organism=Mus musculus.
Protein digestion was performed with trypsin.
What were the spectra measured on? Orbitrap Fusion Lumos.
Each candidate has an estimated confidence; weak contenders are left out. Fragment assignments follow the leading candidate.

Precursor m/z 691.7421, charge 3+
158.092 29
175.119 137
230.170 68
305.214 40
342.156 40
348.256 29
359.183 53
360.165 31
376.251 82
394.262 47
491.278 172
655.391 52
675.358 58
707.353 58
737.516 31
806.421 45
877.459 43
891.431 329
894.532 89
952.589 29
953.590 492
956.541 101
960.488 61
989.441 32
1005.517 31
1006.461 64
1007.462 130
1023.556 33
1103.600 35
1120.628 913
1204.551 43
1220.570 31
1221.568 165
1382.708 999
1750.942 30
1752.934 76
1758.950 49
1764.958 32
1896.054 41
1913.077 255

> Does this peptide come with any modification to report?
Yes, the peptide bears a TMTpro tag on the N-terminus, a TMTpro tag on K1 and a TMTpro tag on K8.

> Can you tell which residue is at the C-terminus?
R = arginine.

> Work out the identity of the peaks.
- y7, 1120.628
- b3, 953.590
- y1, 175.119
- y5, 894.532
- cleaved tag, 305.214
- y7-NH3, 1103.600
- b1, 737.516
- y1-NH3, 158.092

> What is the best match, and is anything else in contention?
1. [+304.2071]-K[+304.2071]TDPETGK[+304.2071]ER (confidence 99%)